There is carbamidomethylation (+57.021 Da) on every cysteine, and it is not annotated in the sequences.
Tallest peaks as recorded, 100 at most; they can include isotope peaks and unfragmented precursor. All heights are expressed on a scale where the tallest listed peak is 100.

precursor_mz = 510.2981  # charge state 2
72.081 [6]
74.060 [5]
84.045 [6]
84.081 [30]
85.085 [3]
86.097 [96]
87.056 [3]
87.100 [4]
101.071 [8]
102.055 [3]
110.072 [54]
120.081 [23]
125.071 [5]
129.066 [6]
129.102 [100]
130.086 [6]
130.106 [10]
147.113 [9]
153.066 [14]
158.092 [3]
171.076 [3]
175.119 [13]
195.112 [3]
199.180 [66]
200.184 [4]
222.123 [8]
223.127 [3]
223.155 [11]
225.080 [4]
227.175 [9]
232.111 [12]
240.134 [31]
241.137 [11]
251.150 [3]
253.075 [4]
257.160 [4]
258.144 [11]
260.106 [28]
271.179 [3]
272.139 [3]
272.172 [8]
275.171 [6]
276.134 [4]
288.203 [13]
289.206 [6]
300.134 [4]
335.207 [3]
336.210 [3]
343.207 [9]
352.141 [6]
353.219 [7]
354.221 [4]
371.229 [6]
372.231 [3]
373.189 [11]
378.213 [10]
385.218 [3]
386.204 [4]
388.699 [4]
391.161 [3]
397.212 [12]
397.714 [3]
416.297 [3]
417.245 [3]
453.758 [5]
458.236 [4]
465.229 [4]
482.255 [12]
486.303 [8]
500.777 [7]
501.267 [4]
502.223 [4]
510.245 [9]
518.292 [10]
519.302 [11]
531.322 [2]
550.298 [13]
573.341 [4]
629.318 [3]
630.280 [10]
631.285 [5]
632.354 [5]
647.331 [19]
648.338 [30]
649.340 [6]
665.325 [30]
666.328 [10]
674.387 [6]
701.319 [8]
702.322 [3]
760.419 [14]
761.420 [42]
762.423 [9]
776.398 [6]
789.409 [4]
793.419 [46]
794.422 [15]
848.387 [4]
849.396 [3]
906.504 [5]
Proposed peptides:
  LIKDFQQK 0.99
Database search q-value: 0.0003
Protein match: Neurabin-1 (Ppp1r9a, H3BJD6)
Position in protein: 771-778
Residues the ladder does not order: F5-Q6
Marked peaks:
129.102 → y1-H2O+
86.097 → imm. L/I
199.180 → a2+
793.419 → y6+
84.081 → imm. K-NH3
665.325 → y5+
120.081 → imm. F
794.422 → y6+ isotope
550.298 → y4+
397.212 → y6++
258.144 → y2-NH3+
130.106 → y1-H2O+ isotope
666.328 → y5+ isotope
227.175 → b2+
147.113 → y1+
101.071 → imm. Q
84.045 → imm. Q-NH3
776.398 → y6-NH3+
130.086 → y1-NH3+
275.171 → y2+
906.504 → y7+
453.758 → y7++
388.699 → y6-NH3++
200.184 → a2+ isotope
87.100 → imm. L/I isotope
386.204 → y3-NH3+
257.160 → y2-H2O+
397.714 → y6++ isotope
385.218 → y3-H2O+
391.161 → internal-DFQ
85.085 → imm. K-NH3 isotope

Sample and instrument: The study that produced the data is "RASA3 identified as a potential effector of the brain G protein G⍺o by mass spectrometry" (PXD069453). The sample originates from Mus musculus. Experimental condition: material: whole brain lysate immunoprecipitate; treatment: control IgG IP; extract: gel plug in-gel tryptic digest. Protein digestion was performed with trypsin. Acquisition instrument: Q Exactive Plus.